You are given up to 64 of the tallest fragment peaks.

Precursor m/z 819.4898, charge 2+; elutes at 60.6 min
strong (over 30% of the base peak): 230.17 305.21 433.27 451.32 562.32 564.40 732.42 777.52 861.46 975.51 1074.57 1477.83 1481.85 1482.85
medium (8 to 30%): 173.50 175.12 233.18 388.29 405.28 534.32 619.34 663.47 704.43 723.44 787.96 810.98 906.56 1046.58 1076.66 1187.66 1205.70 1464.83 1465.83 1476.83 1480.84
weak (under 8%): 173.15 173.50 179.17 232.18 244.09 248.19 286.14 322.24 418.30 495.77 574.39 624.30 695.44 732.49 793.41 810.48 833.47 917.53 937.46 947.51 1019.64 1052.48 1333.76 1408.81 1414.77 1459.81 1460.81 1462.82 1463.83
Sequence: [TMTpro]-QEGLENVLK[TMTpro] (near certain)
PTMs: a TMTpro tag on the N-terminus and a TMTpro tag on K9; Molecular formula: C60[13C]14H126N14[15N]4O22; Monoisotopic mass: 1636.9645 Da; Precursor error: +0.3 ppm; Bonds covered: 8 of 8; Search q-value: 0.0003; Protein match: Junction plakoglobin (Jup, Q6P0K8); Location: 386-394
Peaks accounted for: 244.09 -> internal EN, 305.21 -> intact tag, 405.28 -> a1, 433.27 -> b1, 451.32 -> y1, 534.32 -> a2, 562.32 -> b2, 564.40 -> y2, 619.34 -> b3, 663.47 -> y3, 704.43 -> a4, 732.42 -> b4, 777.52 -> y4, 810.48 -> precursor-H2O^2, 810.98 -> precursor-NH3^2, 833.47 -> a5, 861.46 -> b5, 906.56 -> y5, 947.51 -> a6, 975.51 -> b6, 1019.64 -> y6, 1046.58 -> a7, 1074.57 -> b7, 1076.66 -> y7, 1187.66 -> b8, 1205.70 -> y8

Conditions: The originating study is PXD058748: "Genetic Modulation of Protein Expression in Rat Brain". The sample is from Rattus norvegicus. Conditions of this sample: material: whole brain. Proteolysis was carried out with trypsin. Run on Orbitrap Fusion, fragmented with HCD.